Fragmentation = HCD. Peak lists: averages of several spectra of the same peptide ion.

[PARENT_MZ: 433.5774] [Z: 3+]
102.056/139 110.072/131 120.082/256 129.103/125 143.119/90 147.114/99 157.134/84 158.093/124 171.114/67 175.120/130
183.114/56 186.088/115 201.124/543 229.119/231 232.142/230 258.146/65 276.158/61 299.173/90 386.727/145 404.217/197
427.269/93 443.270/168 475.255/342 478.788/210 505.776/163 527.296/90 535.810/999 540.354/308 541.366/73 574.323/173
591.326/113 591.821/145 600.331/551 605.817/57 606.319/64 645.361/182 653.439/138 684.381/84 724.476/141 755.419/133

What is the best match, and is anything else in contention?
* VENALAALREGR | almost certain, 99%

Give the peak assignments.
102.06 = immonium E, 158.09 = y1-NH3, 175.12 = y1, 186.09 = NA internal, 201.12 = a2, 229.12 = b2, 232.14 = y2, 299.17 = NAL internal, 386.73 = y7++, 443.27 = y8++, 478.79 = y9++, 535.81 = y10++, 591.33 = y11-H2O++, 591.82 = y11-NH3++, 600.33 = y11++, 684.38 = y6-NH3, 755.42 = y7-NH3